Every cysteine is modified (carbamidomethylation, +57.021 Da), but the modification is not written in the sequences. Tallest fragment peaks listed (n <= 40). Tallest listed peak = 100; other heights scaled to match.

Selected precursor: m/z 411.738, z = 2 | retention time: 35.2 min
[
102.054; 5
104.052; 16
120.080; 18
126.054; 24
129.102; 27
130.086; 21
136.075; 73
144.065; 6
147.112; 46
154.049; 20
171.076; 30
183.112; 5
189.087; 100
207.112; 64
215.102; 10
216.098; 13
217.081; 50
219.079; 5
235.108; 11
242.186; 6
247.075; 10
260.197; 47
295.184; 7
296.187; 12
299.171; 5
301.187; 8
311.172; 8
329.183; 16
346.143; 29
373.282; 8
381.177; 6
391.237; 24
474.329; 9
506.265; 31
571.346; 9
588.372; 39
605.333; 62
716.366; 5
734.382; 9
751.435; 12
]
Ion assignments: y1-H2O = 129.102 | y1-NH3 = 130.086 | imm Y = 136.075 | y1 = 147.112 | a2 = 207.112 | b2 = 235.108 | y2-H2O = 242.186 | y2 = 260.197 | internal NTL-H2O = 311.172 | internal NTL = 329.183 | y3 = 373.282 | y4 = 474.329 | y5-NH3 = 571.346 | y5 = 588.372 | y6 = 751.435
Call: AYNTLIK
Estimated probability: 0.99
Molecular formula: C38H63N9O11
Bonds covered: 6 of 6
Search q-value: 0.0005
Protein's organism: Homo sapiens

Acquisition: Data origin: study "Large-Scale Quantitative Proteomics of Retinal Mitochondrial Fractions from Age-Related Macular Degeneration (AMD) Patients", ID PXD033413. Organism of origin: Homo sapiens. Recorded for this sample: material: retinal pigment epithelium, organelle-enriched fraction; clinical group: early AMD (Minnesota Grading System stage 2). The peptides result from digestion with trypsin. The instrument used was Orbitrap Fusion Lumos.